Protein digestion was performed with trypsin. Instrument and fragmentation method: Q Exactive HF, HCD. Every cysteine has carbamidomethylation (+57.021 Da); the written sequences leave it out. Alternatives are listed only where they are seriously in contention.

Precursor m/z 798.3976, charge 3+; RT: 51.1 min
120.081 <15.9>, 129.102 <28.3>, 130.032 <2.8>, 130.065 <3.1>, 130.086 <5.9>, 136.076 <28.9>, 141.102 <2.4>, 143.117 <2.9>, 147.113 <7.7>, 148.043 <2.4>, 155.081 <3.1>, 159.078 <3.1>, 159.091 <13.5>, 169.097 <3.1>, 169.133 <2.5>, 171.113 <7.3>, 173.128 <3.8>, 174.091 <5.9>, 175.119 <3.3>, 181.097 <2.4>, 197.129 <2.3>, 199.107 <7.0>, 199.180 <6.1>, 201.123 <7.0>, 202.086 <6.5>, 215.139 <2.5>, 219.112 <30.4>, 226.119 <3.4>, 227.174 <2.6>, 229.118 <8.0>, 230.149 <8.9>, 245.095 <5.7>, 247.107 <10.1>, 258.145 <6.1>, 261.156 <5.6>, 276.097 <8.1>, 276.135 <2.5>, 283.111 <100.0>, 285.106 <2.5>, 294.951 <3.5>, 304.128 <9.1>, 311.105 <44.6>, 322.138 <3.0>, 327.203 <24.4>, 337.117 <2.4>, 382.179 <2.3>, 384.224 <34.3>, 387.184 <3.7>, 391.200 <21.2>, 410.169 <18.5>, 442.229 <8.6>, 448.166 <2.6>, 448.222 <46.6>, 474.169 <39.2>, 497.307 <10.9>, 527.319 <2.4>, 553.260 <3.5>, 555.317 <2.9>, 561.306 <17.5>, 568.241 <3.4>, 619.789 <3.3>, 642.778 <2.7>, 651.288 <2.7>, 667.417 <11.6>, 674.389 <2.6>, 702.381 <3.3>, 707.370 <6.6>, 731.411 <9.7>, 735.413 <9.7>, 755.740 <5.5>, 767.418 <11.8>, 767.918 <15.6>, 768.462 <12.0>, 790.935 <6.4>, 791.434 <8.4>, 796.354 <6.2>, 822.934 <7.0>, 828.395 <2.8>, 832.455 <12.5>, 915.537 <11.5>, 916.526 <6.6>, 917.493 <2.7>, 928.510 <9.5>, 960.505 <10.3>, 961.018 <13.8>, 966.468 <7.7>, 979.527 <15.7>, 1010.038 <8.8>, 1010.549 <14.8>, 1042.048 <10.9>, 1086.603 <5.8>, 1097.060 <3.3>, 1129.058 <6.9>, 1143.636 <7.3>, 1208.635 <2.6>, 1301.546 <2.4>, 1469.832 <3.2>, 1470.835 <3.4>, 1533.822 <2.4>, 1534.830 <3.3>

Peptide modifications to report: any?
Yes. On the peptide: oxidation on M1 and oxidation on M20.

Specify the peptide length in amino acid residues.
The peptide has 21 residues.

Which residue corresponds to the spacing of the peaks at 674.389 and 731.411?
The residue matching the gap of 57.022 is glycine (G), residue mass 57.021.

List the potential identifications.
M[Oxidation]YYSAVEPTKDIFTGLIGPM[Oxidation]K
Assignment confidence: 0.99
Alternative assignments: none

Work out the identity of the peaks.
147.11: y1 | 391.20: y3 | 448.22: y4 | 561.31: y5 | 674.39: y6 | 731.41: y7 | 832.46: y8 | 979.53: y9 | 1533.82: y14 | 767.42: y14²⁺ | 960.51: y18²⁺ | 1042.05: y19²⁺ | 311.11: b2 | 474.17: b3 | 651.29: b11²⁺ | 129.10: y1-H2O | 130.09: y1-NH3 | 230.15: y2-CH4SO | 276.14: y2-H2O | 327.20: y3-CH4SO | 384.22: y4-CH4SO | 497.31: y5-CH4SO | 667.42: y7-CH4SO | 768.46: y8-CH4SO | 1143.64: y11-CH4SO | 1469.83: y14-CH4SO | 822.93: y15-H2O²⁺ | 928.51: y18-CH4SO²⁺ | 1010.04: y19-CH4SO²⁺ | 247.11: b2-CH4SO | 410.17: b3-CH4SO | 568.24: b5-CH4SO | 796.35: b7-CH4SO | 642.78: b11-NH3²⁺ | 283.11: a2 | 143.12: AV-CO internal | 155.08: GP internal | 159.08: SA internal | 171.11: AV internal | 181.10: PT-H2O internal | 199.11: PT internal | 199.18: LI-CO internal | 201.12: VE-CO internal | 227.17: LI internal | 229.12: VE internal | 245.10: PM[Oxidation] internal | 258.15: SAV internal | 304.13: YSA-H2O internal | 322.14: YSA internal | 387.18: SAVE internal | 442.23: PTKD internal | 702.38: PTKDIF internal | 120.08: imm F | 136.08: imm Y | 767.92: y14²⁺ isotope | 1470.84: y14-CH4SO isotope | 1534.83: y14 isotope

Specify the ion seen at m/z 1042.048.
m/z 1042.048: y19²⁺, the last 19 residues (YSAVEPTKDIFTGLIGPMK), charge 2+.